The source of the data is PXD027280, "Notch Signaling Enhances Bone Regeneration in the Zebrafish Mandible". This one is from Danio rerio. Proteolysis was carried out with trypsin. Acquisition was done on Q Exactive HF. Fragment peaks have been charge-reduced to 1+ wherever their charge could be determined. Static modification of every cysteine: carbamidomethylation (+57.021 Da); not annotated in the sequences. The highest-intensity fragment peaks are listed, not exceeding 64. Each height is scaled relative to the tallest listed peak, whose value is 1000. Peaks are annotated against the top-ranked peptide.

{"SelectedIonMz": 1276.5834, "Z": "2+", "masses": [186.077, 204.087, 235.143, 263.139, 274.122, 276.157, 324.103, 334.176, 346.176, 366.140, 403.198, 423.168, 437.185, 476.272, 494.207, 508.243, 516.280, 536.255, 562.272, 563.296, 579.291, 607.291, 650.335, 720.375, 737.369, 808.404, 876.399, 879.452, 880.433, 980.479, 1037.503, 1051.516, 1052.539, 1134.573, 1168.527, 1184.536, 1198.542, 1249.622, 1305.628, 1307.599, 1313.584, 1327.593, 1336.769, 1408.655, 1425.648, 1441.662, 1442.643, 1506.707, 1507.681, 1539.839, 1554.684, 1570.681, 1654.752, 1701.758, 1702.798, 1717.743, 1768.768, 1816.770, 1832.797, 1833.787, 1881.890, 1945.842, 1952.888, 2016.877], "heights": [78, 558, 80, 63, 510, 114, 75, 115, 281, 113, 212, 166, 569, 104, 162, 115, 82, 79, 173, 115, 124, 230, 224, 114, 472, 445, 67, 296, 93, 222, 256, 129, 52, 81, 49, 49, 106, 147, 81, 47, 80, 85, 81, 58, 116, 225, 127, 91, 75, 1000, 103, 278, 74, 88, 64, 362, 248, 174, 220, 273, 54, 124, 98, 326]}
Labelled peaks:
- y2, 276.157
- y4, 476.272
- y5, 563.296
- y6, 650.335
- y7, 737.369
- y8, 808.404
- y9, 879.452
- y10, 980.479
- y11, 1037.503
- y12, 1184.536
- y13, 1313.584
- y14, 1441.662
- y15, 1570.681
- y16, 1717.743
- y17, 1832.797
- y18, 1945.842
- y19, 2016.877
- b2, 274.122
- b3, 437.185
- b4, 536.255
- b5, 607.291
- b6, 720.375
- b13-H2O, 1554.684
- a5, 579.291
- internal-YV-CO, 235.143
- internal-YV, 263.139
- internal-CY, 324.103
- internal-YVA, 334.176
- internal-CYV, 423.168
- internal-CYVA, 494.207
- y17 M+1, 1833.787
Ranked matches: {"LCYVALDFEQEM[Oxidation]GTAASSSSLEK": "65%"}